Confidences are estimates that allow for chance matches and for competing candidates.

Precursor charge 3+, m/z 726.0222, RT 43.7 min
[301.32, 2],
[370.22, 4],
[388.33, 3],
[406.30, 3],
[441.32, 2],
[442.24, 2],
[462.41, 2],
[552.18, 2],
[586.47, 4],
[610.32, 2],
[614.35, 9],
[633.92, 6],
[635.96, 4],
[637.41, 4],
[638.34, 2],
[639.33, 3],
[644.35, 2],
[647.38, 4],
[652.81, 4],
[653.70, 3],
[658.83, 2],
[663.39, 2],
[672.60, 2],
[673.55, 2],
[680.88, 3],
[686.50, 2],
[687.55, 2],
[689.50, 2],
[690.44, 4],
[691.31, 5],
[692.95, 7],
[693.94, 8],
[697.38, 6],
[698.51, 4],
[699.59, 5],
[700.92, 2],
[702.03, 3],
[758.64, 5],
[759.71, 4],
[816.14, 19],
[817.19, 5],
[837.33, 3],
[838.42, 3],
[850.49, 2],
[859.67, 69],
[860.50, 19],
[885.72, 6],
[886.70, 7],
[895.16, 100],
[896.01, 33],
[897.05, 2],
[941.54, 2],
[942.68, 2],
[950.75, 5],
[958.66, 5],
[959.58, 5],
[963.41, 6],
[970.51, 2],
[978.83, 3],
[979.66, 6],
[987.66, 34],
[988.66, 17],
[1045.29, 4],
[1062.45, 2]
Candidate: SDGQASDLESEQEVDKVVLK (0.99)
Chemical formula: C90H150N24O38
Mass error: -4.4 ppm
Matched intensity: 48%
Backbone bonds with an ion: 8 of 19
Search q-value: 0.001
Measured neutral mass: 2175.045 Da
Residues the ladder does not order: S1-D2, G3-Q4, S10-D15, K16-K20
Peak identities:
895.16  y16++
859.67  y15++
987.66  y18++
816.14  y14++
758.64  y13++
637.41  y11++
586.47  y5
702.03  y12++

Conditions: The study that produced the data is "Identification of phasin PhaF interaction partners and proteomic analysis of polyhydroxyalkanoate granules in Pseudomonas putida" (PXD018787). Sample: Pseudomonas putida KT2440. Sample details: strain: KT2440; material: PHA granules; medium: M63 nitrogen-limited minimal medium with 15 mM sodium octanoate; time: 24 hours; extract: sucrose gradient granule isolation. enzyme=trypsin. Fragment spectra were generated by CID and measured on LTQ Orbitrap Velos. Expect fragment mass errors of up to 0.5 m/z.